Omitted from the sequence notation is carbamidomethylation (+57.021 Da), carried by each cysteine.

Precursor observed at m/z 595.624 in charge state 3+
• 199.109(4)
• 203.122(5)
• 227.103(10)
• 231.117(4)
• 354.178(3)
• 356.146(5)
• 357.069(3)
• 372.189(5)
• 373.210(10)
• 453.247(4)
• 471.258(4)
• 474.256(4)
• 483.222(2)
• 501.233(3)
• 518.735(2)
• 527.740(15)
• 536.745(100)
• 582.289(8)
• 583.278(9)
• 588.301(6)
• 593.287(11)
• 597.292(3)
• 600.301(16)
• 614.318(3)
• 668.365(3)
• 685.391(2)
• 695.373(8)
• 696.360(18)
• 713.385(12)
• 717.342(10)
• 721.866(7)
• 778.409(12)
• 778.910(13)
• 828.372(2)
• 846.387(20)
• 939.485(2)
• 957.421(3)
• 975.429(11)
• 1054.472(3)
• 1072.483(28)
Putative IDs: {"VGNTVELPEEENTPEK": "firm, 99%"}
Mods: none
Calculated mass: 1783.8476 Da
Cleavages seen: 10 of 15
Taxon: Homo sapiens
Fragment annotation:
y9++: 536.745
y9: 1072.483
y7: 846.387
b7-NH3: 696.360
b6: 600.301
y9-H2O++: 527.740
b7: 713.385
y10++: 593.287
y8: 975.429
internal PE: 227.103
y6: 717.342
y3: 373.210
b6-NH3: 583.278
b7-H2O: 695.373
b6-H2O: 582.289
y5: 588.301
b4: 372.189
internal PEE: 356.146
b5-H2O: 453.247
b5: 471.258
y4: 474.256
internal TP: 199.109
y9-H2O: 1054.472
y8-H2O: 957.421
b4-H2O: 354.178
b9: 939.485
a7: 685.391
y7-H2O: 828.372

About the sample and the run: The sample was prepared from Homo sapiens. These are HCD spectra.